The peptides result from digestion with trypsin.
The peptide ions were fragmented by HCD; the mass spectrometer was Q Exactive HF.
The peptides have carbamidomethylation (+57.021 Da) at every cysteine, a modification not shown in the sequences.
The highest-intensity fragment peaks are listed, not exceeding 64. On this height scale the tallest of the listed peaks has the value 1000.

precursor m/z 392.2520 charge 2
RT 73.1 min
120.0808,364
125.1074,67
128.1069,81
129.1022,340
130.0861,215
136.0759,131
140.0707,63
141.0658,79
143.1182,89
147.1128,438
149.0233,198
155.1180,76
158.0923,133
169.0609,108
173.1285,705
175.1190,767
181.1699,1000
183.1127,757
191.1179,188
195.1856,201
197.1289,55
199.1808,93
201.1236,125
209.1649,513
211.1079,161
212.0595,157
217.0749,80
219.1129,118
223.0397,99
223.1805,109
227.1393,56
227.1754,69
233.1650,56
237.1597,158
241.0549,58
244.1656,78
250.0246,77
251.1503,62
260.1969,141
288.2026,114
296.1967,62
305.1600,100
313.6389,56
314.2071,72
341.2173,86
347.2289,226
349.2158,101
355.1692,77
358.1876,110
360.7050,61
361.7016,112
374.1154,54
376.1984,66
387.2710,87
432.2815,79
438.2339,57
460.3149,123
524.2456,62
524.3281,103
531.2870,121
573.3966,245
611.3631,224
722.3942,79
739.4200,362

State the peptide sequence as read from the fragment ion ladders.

The neutral mass is 782.489 Da for the 2+ precursor at m/z 392.2520.

y ions: C-terminus first, starting mass water plus a proton (19.018):
y1 147.1128: +128.0950 = K
y2 260.1969: +113.0841 = L/I
y3 347.2289: +87.0320 = S
y4 460.3149: +113.0860 = L/I
y5 573.3966: +113.0817 = L/I
Difference between MH+ and the last y ion: 210.10 = unidentified residues

Reading, N- to C-terminus: {210.10}LLSLK (unresolved stretches are given as masses). Leu and Ile weigh the same, so both are written L.

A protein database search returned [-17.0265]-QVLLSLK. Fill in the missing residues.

The gap of 210.10 is [-17.0265]-QV, calculated 210.100.
The whole peptide comes to 782.490 Da, against 782.489 measured.

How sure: 99%
Assignments:
| m/z | ion |
|---|---|
| 129.1022 | y1-H2O |
| 130.0861 | y1-NH3 |
| 147.1128 | y1 |
| 183.1127 | a2 |
| 211.1079 | b2 |
| 260.1969 | y2 |
| 296.1967 | a3 |
| 314.2071 | int(LLS) |
| 347.2289 | y3 |
| 460.3149 | y4 |
| 573.3966 | y5 |